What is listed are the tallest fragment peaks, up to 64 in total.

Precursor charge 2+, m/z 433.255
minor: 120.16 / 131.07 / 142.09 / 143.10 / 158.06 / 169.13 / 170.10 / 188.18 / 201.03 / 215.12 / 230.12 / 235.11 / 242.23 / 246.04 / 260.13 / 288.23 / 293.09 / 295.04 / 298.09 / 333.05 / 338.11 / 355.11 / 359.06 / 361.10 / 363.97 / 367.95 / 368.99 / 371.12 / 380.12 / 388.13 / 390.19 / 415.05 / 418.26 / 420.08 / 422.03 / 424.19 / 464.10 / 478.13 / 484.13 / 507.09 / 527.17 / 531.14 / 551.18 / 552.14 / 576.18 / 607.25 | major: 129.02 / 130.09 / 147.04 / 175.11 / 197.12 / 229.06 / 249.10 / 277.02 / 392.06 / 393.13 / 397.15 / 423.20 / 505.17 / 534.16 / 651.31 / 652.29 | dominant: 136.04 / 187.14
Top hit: TIVEYLK [almost certain]
Modifications: none
Theoretical neutral mass: 864.4957 Da
Bonds covered: 4 of 6
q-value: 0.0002
From protein: MAE-28990/MAE-18760-like HEPN domain-containing protein (Tery_4677, Q10VT1)
Protein positions: 205-211
Taxon: Trichodesmium erythraeum
Neutral mass: 864.495 Da
Residues the ladder does not order: T1-I2, V3-E4
What each peak is:
129.02: y1-H2O
136.04: immonium Y
147.04: y1
187.14: a2
197.12: b2-H2O
215.12: b2
260.13: y2
423.20: y3
651.31: y5
652.29: y5 isotope

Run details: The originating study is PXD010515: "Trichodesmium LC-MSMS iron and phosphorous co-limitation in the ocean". The specimen is from Trichodesmium erythraeum IMS101. Sample conditions: strain: IMS101. Proteolysis was carried out with trypsin. Instrument of acquisition: Orbitrap Fusion. Fragment tolerance: 0.5 m/z.